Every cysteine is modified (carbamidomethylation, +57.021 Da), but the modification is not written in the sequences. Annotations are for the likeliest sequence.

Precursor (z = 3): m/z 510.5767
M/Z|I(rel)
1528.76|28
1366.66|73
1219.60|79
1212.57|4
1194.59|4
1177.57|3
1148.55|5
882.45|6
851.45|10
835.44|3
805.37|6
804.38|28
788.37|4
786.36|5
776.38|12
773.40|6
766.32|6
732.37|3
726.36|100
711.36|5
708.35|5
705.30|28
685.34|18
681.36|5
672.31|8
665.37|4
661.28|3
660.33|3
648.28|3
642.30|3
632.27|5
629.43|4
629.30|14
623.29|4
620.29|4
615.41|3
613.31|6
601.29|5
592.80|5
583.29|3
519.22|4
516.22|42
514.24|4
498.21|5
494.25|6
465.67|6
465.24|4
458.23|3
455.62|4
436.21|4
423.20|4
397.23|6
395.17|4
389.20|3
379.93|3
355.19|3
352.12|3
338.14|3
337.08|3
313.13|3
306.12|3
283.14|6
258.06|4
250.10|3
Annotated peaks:
- a2, 283.14
- int AEHG, 395.17
- int EHGV, 423.20
- y4-H2O, 498.21
- y4, 516.22
- y11-H2O 2+, 601.29
- a5, 620.29
- y5, 629.30
- b5, 648.28
- b6, 705.30
- y6-H2O, 708.35
- y6, 726.36
- a7, 776.38
- b7-H2O, 786.36
- b7, 804.38
- y8, 882.45
- y10, 1148.55
- y11, 1219.60
- y12, 1366.66
Matches:
#1 YFAEHGVPLWSSH, 99%
Modified residues: none; Precursor mass error: -1.1 ppm; Bond coverage: 8 of 12; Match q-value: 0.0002; Peptide ends: one end was not made by the enzyme; Residues the ladder does not order: E4-H5, W10-H13

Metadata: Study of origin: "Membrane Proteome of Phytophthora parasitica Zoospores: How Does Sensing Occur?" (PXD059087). The material is from Phytophthora nicotianae. Sample details: material: zoospore flagella membrane fraction; time: zoospore stage; medium: V8 liquid medium, then 2% water agar for 7 days, zoospores released in water; extract: membrane-enriched (Mem-PER), SDS-PAGE gel band in-gel tryptic digest. Cleaved with trypsin. Instrument of acquisition: timsTOF Pro.